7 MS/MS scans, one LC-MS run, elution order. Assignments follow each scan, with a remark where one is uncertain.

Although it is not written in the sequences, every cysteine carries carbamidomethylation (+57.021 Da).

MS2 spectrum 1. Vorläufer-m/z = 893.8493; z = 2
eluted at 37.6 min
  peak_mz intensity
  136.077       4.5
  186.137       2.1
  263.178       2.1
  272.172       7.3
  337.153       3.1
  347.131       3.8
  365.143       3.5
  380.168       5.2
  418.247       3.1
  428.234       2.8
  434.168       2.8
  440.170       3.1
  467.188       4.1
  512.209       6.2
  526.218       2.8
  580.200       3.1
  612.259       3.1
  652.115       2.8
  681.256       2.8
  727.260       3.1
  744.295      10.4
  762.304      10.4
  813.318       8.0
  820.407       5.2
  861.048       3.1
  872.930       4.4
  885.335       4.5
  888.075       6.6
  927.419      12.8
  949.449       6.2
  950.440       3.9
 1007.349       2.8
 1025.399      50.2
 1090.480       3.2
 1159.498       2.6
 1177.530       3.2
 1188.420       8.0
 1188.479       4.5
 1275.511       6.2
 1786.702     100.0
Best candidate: FSYNSYPDSAESS(ph)PR, 70% or FSYNSYPDSAES(ph)SPR, 15%
Interpreted peaks, taking the likeliest candidate: Imm-Y (136.077), y2 (272.172), b4 (512.209), b6-H2O (744.295), b6 (762.304), y7 (813.318), precursor-NH3^2 (885.335), y9-H3PO4 (927.419), y9 (1025.399), y10-H3PO4 (1090.480), y11-H3PO4 (1177.530), y10 (1188.479), y11 (1275.511), precursor (1786.702)

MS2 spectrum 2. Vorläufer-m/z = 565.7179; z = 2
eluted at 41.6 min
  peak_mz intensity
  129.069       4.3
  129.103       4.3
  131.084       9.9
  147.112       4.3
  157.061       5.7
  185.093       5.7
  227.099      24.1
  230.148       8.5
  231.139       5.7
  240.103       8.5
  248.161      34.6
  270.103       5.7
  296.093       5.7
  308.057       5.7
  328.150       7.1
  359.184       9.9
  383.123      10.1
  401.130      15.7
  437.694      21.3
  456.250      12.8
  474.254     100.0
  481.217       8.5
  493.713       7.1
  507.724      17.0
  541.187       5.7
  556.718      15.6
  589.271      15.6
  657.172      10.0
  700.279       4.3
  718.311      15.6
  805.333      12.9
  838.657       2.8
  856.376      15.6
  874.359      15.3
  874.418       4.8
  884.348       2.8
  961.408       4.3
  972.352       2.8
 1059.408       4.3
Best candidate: ASS(ph)SEDPETK, 50% or ASSS(ph)EDPETK, 45% or AS(ph)SSEDPETK, 5%
Interpreted peaks, taking the likeliest candidate: y1-H2O (129.103), a2 (131.084), y1 (147.112), y2-H2O (230.148), y2 (248.161), int PET (328.150), y8-H3PO4^2 (437.694), y4-H2O (456.250), y4 (474.254), y9-H3PO4^2 (481.217), precursor-H2O^2 (556.718), y5 (589.271), b6 (657.172), y9-H3PO4 (961.408), y8 (972.352)

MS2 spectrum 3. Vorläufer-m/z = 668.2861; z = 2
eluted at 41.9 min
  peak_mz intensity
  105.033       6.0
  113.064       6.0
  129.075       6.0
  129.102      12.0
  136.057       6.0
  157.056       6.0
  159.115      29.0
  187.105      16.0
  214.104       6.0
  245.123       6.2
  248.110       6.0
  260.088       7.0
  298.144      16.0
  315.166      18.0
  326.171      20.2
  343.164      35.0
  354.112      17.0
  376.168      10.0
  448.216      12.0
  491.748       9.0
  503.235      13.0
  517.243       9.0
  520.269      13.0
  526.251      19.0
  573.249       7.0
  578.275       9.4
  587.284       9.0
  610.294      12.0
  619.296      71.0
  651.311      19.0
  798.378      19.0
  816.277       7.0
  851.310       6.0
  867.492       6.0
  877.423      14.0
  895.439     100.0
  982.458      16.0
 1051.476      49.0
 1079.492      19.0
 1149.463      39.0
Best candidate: SVS(ph)SPFMNTASK, 80% or SVSS(ph)PFMNTASK, 15%
Interpreted peaks, taking the likeliest candidate: y1-H2O (129.102), a2 (159.115), b2 (187.105), b4-H3PO4 (343.164), b3 (354.112), int PFM (376.168), y8^2 (448.216), y5 (520.269), y10-H3PO4^2 (526.251), b6-H3PO4 (587.284), precursor-H3PO4^2 (619.296), y6 (651.311), y7 (798.378), y8-H2O (877.423), y8 (895.439), y9 (982.458), y10-H3PO4 (1051.476), y10 (1149.463)

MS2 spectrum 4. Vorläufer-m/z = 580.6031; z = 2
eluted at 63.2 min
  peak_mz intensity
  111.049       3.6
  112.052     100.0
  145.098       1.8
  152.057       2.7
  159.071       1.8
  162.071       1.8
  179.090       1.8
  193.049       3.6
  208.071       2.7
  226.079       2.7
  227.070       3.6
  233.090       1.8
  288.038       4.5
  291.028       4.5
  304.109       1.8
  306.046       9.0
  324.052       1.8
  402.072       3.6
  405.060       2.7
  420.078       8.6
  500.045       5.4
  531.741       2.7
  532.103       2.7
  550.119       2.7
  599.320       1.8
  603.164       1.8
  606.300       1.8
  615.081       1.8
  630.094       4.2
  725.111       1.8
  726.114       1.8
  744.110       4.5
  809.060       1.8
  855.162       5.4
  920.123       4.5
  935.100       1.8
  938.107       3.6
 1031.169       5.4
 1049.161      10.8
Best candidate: unidentified

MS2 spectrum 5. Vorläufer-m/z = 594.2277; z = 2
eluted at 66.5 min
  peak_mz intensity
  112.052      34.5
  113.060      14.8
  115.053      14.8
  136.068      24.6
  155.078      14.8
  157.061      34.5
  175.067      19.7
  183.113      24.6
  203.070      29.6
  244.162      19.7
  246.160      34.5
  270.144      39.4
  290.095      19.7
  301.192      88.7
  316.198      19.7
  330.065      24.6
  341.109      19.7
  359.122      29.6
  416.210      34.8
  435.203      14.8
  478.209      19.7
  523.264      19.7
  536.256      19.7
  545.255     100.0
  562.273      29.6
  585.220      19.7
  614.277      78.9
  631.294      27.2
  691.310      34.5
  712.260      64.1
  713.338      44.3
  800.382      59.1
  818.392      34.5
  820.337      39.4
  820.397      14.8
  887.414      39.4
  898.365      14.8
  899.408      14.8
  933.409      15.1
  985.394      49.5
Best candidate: SDSSVS(ph)EDGPK, 99%
Interpreted peaks: b2 (203.070), y2 (244.162), b3 (290.095), y3 (301.192), b4-H2O (359.122), y4 (416.210), y5 (545.255), precursor-H2O^2 (585.220), y6-H3PO4 (614.277), y6 (712.260), y7-H3PO4 (713.338), y8-H3PO4 (800.382), y9-H3PO4 (887.414), y8 (898.365), y9 (985.394)

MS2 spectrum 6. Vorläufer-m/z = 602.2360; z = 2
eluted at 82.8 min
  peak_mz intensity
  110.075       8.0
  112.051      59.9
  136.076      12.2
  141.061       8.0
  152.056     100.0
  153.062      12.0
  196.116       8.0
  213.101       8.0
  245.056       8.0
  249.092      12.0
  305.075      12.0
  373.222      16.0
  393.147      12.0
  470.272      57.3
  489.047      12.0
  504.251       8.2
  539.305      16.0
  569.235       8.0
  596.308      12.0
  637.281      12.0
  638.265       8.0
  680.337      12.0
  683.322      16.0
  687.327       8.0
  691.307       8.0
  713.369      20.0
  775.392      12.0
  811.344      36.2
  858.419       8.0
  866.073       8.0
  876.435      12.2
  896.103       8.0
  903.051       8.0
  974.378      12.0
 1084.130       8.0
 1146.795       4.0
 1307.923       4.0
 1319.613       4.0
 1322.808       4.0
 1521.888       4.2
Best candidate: NDYSSS(ph)PPTR, 99%
Interpreted peaks: Imm-Y (136.076), y3 (373.222), b3 (393.147), y4 (470.272), y5-H3PO4 (539.305), y5 (637.281), y7-H3PO4 (713.369), y7 (811.344), y8-H3PO4 (876.435)

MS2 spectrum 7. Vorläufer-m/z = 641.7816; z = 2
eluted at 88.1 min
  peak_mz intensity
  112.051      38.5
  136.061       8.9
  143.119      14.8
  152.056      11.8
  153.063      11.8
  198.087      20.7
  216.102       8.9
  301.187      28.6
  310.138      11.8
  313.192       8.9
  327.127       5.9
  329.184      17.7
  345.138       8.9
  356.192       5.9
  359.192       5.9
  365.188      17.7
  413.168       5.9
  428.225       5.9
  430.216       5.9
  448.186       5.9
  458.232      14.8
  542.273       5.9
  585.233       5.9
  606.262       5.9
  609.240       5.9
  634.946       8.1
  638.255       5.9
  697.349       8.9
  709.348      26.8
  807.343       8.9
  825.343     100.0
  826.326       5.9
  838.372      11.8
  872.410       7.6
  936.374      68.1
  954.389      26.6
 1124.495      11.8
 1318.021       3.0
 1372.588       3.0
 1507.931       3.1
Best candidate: ASGIEPTESS(ph)PK, 95%
Interpreted peaks: b3-H2O (198.087), b3 (216.102), a4 (301.187), y3-H3PO4 (313.192), b4 (329.184), y7^2 (413.168), b5 (458.232), y11^2 (606.262), y5-H2O (609.240), y7-H2O (807.343), y7 (825.343), b9 (872.410), y8-H2O (936.374), y8 (954.389), y10 (1124.495)

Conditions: The sample under study is from Arabidopsis thaliana. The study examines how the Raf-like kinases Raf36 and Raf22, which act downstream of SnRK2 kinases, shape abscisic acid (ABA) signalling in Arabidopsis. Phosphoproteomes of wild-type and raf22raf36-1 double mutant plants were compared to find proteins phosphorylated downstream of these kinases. Proteolysis: trypsin. The instrument was TripleTOF 5600.